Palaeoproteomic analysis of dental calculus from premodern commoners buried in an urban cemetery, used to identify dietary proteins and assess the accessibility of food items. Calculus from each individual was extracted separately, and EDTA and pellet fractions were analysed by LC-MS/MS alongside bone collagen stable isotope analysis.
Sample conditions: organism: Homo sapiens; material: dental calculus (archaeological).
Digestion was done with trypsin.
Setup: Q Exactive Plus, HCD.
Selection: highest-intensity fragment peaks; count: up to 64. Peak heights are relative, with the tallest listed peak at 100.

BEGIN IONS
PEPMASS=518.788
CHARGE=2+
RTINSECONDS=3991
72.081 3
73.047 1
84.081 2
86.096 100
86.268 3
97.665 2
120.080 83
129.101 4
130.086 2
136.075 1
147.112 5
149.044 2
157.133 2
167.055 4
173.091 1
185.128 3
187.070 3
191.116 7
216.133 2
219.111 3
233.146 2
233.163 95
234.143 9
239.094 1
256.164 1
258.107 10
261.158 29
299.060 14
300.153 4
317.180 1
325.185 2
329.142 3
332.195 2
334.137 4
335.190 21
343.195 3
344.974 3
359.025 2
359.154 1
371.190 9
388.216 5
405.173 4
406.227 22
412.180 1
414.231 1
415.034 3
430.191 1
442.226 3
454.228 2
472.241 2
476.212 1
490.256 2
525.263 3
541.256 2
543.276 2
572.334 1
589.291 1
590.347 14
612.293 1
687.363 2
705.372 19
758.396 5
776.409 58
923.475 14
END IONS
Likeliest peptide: IFADAIATSK
ID confidence: 0.50
Could also be: LFADAIATSK (confidence 0.50)
Observed mass: 1035.561 Da
What each peak is (best match): imm. K-NH3 84.08 | imm. L/I 86.10 | imm. F 120.08 | y1-H2O 129.10 | y1-NH3 130.09 | y1 147.11 | int. AI-CO 157.13 | int. AT 173.09 | int. AI 185.13 | int. AD 187.07 | int. FA-CO 191.12 | y2-H2O 216.13 | int. FA 219.11 | a2 233.16 | y2 234.14 | int. AIA 256.16 | int. ADA 258.11 | b2 261.16 | int. DAI 300.15 | y3-H2O 317.18 | b3 332.20 | int. FAD 334.14 | y3 335.19 | int. ADAI 371.19 | y4-H2O 388.22 | int. FADA 405.17 | y4 406.23 | y6-H2O 572.33 | y6 590.35 | y7-H2O 687.36 | y7 705.37 | y8-H2O 758.40 | y8 776.41 | y9 923.48